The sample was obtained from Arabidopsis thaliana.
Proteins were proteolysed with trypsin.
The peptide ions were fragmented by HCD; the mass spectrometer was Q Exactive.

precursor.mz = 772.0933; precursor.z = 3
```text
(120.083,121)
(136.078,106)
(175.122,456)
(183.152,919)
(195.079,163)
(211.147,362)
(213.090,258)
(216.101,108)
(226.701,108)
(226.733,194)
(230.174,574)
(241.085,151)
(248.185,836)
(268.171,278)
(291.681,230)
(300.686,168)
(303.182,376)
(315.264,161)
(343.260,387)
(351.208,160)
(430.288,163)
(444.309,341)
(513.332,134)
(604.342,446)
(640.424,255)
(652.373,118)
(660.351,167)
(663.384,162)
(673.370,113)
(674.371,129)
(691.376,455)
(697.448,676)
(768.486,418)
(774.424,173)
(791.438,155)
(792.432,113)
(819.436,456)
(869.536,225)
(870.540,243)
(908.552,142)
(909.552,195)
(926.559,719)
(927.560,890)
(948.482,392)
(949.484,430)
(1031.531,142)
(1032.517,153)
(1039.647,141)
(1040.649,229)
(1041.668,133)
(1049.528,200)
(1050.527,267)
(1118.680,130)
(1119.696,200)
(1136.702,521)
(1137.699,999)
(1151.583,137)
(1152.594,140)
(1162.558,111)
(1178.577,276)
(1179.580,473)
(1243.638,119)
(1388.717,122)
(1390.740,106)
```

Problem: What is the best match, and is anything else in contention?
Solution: [+229.1629]-ITC[+57.0215]SQETEPLGTAGPLALAR, 0.99

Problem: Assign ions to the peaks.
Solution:
ion	m/z
y1	175.122
y4	430.288
y6	640.424
y7	697.448
y8	768.486
y9	869.536
y10	926.559
y11	1039.647
y12	1136.702
b1	343.260
b2	444.309
b3	604.342
b4	691.376
b5	819.436
b6	948.482
b7	1049.528
b8	1178.577
b10	1388.717
y10-H2O	908.552
y12-H2O	1118.680
b4-H2O	673.370
b7-H2O	1031.531
a1	315.264
a4	663.384
a5	791.438
PL-CO internal	183.152
PL internal	211.147
SQ internal	216.101
PLG internal	268.171
tag ion	230.174
a5 isotope	792.432
y9 isotope	870.540
b6 isotope	949.484
b7-H2O isotope	1032.517

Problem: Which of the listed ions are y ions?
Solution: y1, y4, y6, y7, y8, y9, y10, y11 and y12.

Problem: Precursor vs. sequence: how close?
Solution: Calculation gives m/z 772.0807, hence an error of +16.4 ppm.